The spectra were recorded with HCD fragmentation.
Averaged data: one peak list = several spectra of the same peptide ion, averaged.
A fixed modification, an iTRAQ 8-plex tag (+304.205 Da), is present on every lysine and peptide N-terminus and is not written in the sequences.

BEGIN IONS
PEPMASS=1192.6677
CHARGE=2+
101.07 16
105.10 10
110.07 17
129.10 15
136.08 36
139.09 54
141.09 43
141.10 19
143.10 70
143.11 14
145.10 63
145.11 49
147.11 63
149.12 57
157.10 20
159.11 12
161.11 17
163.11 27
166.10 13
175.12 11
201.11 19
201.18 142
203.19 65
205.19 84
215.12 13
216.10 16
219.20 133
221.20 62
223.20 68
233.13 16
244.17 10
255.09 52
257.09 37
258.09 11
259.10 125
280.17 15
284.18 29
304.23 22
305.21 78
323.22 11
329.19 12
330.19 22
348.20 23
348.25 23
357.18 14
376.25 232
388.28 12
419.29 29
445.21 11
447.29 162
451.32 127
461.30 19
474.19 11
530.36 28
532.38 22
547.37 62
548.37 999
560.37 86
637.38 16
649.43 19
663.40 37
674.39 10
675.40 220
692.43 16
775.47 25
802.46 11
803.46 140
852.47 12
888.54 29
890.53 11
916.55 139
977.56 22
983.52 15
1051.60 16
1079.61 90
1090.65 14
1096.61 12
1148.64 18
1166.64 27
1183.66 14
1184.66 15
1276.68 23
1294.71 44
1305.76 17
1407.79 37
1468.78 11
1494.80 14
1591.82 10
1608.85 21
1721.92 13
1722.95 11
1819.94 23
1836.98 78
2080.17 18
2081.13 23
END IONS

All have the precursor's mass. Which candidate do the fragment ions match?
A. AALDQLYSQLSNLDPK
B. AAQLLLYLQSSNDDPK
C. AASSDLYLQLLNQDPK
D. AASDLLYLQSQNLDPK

A = AALDQLYSQLSNLDPK. b and y ions that find a matching peak: 22 for A, 7 for B, 7 for C and 10 for D.

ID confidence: 99%
What each peak is:
| m/z | ion |
|---|---|
| 451.32 | y1 |
| 548.37 | y2 |
| 663.40 | y3 |
| 890.53 | y5 |
| 977.56 | y6 |
| 1090.65 | y7 |
| 1305.76 | y9 |
| 1468.78 | y10 |
| 376.25 | b1 |
| 447.29 | b2 |
| 560.37 | b3 |
| 675.40 | b4 |
| 803.46 | b5 |
| 916.55 | b6 |
| 1079.61 | b7 |
| 1166.64 | b8 |
| 1294.71 | b9 |
| 1407.79 | b10 |
| 1494.80 | b11 |
| 1608.85 | b12 |
| 1721.92 | b13 |
| 1836.98 | b14 |
| 530.36 | y2-H2O |
| 1148.64 | b8-H2O |
| 1276.68 | b9-H2O |
| 1591.82 | b12-NH3 |
| 1819.94 | b14-NH3 |
| 348.25 | a1 |
| 419.29 | a2 |
| 532.38 | a3 |
| 775.47 | a5 |
| 888.54 | a6 |
| 1051.60 | a7 |
| 1183.66 | p-H2O^2 |
| 216.10 | int. SQ |
| 329.19 | int. SQL |
| 357.18 | int. LDQ |
| 101.07 | imm. Q |
| 136.08 | imm. Y |
| 305.21 | tag ion |
| 1722.95 | b13 M+1 |